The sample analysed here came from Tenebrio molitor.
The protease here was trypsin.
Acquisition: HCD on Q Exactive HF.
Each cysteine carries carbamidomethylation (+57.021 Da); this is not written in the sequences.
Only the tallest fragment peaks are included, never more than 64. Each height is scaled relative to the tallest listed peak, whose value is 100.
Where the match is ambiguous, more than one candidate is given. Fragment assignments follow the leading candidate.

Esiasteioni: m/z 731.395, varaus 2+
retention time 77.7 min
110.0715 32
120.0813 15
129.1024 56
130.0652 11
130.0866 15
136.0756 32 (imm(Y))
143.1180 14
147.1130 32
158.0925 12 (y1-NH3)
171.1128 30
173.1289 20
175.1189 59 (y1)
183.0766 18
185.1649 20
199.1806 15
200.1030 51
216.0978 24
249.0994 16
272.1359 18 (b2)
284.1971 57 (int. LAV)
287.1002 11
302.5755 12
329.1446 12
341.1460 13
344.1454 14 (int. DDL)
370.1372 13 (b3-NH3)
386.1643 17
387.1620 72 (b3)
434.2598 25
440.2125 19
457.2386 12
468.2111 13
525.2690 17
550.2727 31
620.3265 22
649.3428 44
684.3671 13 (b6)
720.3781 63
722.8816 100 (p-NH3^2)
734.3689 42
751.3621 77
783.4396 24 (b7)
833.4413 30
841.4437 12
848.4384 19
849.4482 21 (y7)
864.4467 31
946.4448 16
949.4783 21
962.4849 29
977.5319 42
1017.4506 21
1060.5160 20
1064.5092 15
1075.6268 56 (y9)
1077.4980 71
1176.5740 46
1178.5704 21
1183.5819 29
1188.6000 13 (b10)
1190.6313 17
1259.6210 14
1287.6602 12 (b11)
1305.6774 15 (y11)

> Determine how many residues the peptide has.
Number of residues: 12.

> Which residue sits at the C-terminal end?
It is arginine (R).

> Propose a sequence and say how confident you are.
RDDLLAVYNQVR
How sure: firm

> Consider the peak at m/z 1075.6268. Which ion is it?
m/z: 1075.6268 | Ion: y9 | Description: the last 9 residues (LLAVYNQVR), charge 1+